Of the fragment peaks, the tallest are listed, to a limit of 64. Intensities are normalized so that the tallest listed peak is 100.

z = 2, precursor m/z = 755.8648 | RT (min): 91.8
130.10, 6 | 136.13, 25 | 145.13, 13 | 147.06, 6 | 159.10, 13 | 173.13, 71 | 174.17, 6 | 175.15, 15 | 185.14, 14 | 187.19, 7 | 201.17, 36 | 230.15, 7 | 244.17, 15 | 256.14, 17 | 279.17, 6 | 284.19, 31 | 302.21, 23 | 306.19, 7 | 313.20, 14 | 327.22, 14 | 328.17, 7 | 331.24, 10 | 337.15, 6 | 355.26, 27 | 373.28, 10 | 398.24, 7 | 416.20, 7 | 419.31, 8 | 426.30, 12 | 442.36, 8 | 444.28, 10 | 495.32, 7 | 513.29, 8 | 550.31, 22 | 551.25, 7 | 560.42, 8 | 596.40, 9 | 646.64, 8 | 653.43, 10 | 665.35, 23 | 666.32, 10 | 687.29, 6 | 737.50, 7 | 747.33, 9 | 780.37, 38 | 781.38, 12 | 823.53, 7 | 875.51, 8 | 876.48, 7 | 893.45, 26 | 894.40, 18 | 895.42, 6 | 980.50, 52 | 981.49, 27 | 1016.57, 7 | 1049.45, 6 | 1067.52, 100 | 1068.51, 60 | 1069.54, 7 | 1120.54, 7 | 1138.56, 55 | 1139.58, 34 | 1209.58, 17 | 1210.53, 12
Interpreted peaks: 175.15 -> y1 +R, 306.19 -> y2 +M, 419.31 -> y3 +L, 550.31 -> y4 +M, 665.35 -> y5 +D, 780.37 -> y6 +D, 893.45 -> y7 +L, 980.50 -> y8 +S, 1067.52 -> y9 +S, 1138.56 -> y10 +A, 1209.58 -> y11 +A, 201.17 -> b2 +SL, 302.21 -> b3 +T, 373.28 -> b4 +A, 444.28 -> b5 +A, 875.51 -> y7-H2O, 1049.45 -> y9-H2O, 1120.54 -> y10-H2O, 596.40 -> y11-H2O^2, 284.19 -> b3-H2O, 355.26 -> b4-H2O, 426.30 -> b5-H2O, 513.29 -> b6-H2O, 173.13 -> a2, 416.20 -> a5, 551.25 -> y4 iso1, 666.32 -> y5 iso1, 781.38 -> y6 iso1, 894.40 -> y7 iso1, 981.49 -> y8 iso1, 1068.51 -> y9 iso1, 1139.58 -> y10 iso1, 1210.53 -> y11 iso1
Peptide matches: {"SLTAASSLDDMLMR": "99%"}
PTMs: none
Order taken from the database: S1-L2

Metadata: Peptides were generated by digestion with trypsin. Precursors were fragmented using HCD; instrument: Orbitrap Fusion. Fragment m/z values are accurate only to about 0.5.